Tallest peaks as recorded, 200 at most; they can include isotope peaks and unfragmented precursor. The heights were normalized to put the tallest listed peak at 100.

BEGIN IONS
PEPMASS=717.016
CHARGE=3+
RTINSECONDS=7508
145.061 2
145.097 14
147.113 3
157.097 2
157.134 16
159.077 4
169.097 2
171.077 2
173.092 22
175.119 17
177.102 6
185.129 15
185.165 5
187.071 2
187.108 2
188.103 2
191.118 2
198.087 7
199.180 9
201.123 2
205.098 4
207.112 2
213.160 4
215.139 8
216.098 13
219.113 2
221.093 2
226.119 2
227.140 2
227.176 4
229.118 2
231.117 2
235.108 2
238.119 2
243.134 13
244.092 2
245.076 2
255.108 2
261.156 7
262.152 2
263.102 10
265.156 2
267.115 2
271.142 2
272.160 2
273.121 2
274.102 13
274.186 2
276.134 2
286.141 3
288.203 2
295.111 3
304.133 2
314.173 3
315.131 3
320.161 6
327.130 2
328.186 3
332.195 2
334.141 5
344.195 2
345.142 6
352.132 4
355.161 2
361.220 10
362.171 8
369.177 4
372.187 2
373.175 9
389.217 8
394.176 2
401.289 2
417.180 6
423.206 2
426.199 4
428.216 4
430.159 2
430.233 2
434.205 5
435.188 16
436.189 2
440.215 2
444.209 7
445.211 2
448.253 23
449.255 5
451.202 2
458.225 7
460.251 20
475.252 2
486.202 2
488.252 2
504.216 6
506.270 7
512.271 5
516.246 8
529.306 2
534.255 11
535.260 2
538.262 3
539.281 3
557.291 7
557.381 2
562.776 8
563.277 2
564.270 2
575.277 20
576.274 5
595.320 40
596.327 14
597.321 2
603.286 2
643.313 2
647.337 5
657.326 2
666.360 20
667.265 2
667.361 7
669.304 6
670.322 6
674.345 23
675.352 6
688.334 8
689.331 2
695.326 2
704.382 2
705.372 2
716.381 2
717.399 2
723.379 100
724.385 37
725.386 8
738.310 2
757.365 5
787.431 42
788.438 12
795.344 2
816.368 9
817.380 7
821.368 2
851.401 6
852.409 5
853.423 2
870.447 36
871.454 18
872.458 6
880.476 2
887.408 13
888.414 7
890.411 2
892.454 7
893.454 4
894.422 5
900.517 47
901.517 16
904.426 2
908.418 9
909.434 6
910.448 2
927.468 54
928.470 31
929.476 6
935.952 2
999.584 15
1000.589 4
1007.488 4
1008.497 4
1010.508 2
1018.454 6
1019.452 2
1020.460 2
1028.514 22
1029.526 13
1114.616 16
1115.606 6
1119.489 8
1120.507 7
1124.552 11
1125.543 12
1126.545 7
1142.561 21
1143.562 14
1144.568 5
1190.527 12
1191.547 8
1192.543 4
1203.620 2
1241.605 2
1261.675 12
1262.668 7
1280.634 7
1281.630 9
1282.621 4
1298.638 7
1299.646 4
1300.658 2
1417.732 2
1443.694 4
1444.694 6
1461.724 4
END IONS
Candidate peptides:
#1 IASGEVMYGVNTGFGAFSSVR: very high
Mods: none | Chemical formula: C95H145N25O30S | Theoretical neutral mass: 2148.0310 Da | Share of listed intensity explained: 55% | Bond coverage: 18 of 20 | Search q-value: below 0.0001 | Protein: Histidine ammonia-lyase (B9G79_05545, A0A1Z3N6K1) | Protein positions: 45-65 | Organism: Bdellovibrio bacteriovorus | Observed mass: 2148.026 Da | Residues the ladder does not order: I1-A2, G4-E5
Identified fragments:
m/z 145.06: internal-SG
m/z 157.10: internal-GV
m/z 157.13: a2
m/z 159.08: internal-AS
m/z 169.10: internal-SV-H2O
m/z 175.12: y1
m/z 177.10: internal-GF-CO
m/z 185.13: b2
m/z 187.07: internal-GE
m/z 187.11: internal-SV
m/z 188.10: internal-NT-CO
m/z 191.12: internal-AF-CO
m/z 198.09: internal-NT-H2O
m/z 201.12: internal-EV-CO
m/z 205.10: internal-GF
m/z 207.11: internal-FS-CO
m/z 216.10: internal-NT
m/z 219.11: internal-AF
m/z 221.09: internal-YG
m/z 229.12: internal-EV
m/z 231.12: internal-VM
m/z 235.11: internal-FS
m/z 255.11: internal-NTG-H2O
m/z 267.12: internal-MY-CO
m/z 271.14: internal-GVN
m/z 272.16: b3
m/z 273.12: internal-NTG
m/z 274.10: internal-SGE
m/z 274.19: y2
m/z 276.13: internal-FGA
m/z 286.14: internal-GEV
m/z 295.11: internal-MY
m/z 320.16: internal-YGV
m/z 344.20: y3-NH3
m/z 345.14: internal-ASGE
m/z 352.13: internal-MYG
m/z 361.22: y3
m/z 372.19: internal-GVNT
m/z 373.18: internal-SGEV
m/z 417.18: internal-GEVM
m/z 423.21: internal-FGAF
m/z 430.23: a5
m/z 434.21: internal-YGVN
m/z 440.22: b5-H2O
m/z 448.25: y4
m/z 449.26: y4 iso1
m/z 451.20: internal-VMYG
m/z 458.23: b5
m/z 539.28: b6-H2O
m/z 557.29: b6
m/z 562.78: y11-H2O^2
m/z 563.28: y11-H2O^2 iso1
m/z 595.32: y5
m/z 596.33: y5 iso1
m/z 666.36: y6
m/z 667.36: y6 iso1
m/z 670.32: b7-H2O
m/z 688.33: b7
m/z 689.33: b7 iso1
m/z 705.37: y7-H2O
m/z 723.38: y7
m/z 724.39: y7 iso1
m/z 725.39: y7 iso2
m/z 851.40: b8
m/z 852.41: b8 iso1
m/z 853.42: y8-NH3
m/z 870.45: y8
m/z 871.45: y8 iso1
m/z 872.46: y8 iso2
m/z 890.41: b9-H2O
m/z 908.42: b9
m/z 927.47: y9
m/z 928.47: y9 iso1
m/z 929.48: y9 iso2
m/z 1007.49: b10
m/z 1008.50: b10 iso1
m/z 1010.51: y10-H2O
m/z 1028.51: y10
m/z 1029.53: y10 iso1
m/z 1124.55: y11-H2O
m/z 1125.54: y11-NH3
m/z 1126.55: y11-NH3 iso1
m/z 1142.56: y11
m/z 1143.56: y11 iso1
m/z 1144.57: y11 iso2
m/z 1280.63: y13-H2O
m/z 1281.63: y13-NH3
m/z 1443.69: y14-H2O
m/z 1444.69: y14-NH3
m/z 1461.72: y14

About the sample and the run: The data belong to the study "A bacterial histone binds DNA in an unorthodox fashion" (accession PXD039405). The sample: organism: Bdellovibrio bacteriovorus; material: cells; extract: whole cell extract; method: Q Exactive, HCD, 120 min gradient. Enzyme used for proteolysis: trypsin. Ion dissociation was performed by HCD.